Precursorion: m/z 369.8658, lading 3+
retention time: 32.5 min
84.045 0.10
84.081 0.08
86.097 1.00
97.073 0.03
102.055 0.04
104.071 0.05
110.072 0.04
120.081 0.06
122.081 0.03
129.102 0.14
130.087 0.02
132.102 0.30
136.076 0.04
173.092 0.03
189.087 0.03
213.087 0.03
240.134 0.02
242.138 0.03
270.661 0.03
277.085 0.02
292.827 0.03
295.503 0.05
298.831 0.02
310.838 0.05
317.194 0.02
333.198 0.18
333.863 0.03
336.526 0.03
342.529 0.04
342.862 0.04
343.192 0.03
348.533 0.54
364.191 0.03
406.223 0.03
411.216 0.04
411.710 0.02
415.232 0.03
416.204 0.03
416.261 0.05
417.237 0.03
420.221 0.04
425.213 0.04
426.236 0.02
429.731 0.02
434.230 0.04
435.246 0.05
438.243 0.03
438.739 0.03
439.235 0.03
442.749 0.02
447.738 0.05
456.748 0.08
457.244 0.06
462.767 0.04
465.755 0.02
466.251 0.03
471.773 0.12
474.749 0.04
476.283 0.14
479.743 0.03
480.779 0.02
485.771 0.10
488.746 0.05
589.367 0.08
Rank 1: M(+15.99)ENKIRSTL (confidence 0.99)
Modifications: oxidation on M1
Calculated mass: 1106.5754 Da
Matched intensity: 56%
Cleavages seen: 5 of 8
Species: Homo sapiens
Precursor neutral mass: 1106.576 Da
Assignments: immonium L/I (86.097); precursor-CH4SO^3 (348.533); y_1 (132.102); y_4 (476.283); y_8-H2O^2 (471.773); immonium E-H2O (84.045); y_5 (589.367); immonium K-NH3 (84.081); b_8^2 (488.746); immonium E (102.055); precursor-NH3^3 (364.191); b_8-H2O^2 (479.743); b_2-CH4SO (213.087); b_2 (277.085); y_8^2 (480.779)

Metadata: This sample is of Homo sapiens origin. Experimental condition: strain: HMy2.C1R transfected with HLA-B*40:02; material: B lymphoblastoid cells; extract: HLA class I-bound peptides (W6/32 immunoaffinity, acid elution). A protease was not used on the sample before the peptides were measured. Acquisition: HCD on Q Exactive.